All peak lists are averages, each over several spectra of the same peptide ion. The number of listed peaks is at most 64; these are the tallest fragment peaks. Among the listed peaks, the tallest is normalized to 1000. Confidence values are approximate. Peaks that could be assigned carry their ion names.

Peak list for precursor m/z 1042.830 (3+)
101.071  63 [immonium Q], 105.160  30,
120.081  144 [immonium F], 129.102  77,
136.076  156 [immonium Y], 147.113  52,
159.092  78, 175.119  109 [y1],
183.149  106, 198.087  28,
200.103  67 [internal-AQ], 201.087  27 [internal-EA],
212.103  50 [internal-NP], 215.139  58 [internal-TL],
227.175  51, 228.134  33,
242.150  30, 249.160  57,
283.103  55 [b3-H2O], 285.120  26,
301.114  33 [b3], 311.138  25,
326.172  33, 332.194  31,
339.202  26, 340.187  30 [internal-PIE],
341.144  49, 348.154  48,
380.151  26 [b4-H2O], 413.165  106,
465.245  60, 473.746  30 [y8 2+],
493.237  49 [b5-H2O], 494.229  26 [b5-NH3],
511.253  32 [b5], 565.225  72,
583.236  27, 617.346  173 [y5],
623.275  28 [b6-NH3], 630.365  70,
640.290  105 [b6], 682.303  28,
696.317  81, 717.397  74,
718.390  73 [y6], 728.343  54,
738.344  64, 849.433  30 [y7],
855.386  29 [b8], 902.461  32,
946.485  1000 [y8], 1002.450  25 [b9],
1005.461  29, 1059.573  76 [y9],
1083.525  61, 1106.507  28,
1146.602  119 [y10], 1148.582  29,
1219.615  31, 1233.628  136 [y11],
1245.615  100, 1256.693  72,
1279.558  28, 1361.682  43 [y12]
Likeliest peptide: EGNPIESQFN(deam)YTLEAAQSSLPMTPMTLR (0.99)
Elemental formula: C135H212N34O47S2
Matched intensity: 60%
Backbone bonds with an ion: 14 of 27
From protein: Lipoprotein NlpE (nlpE, P40710)
Species: Escherichia coli

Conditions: The sample under study is from Escherichia coli. Fragmentation by HCD.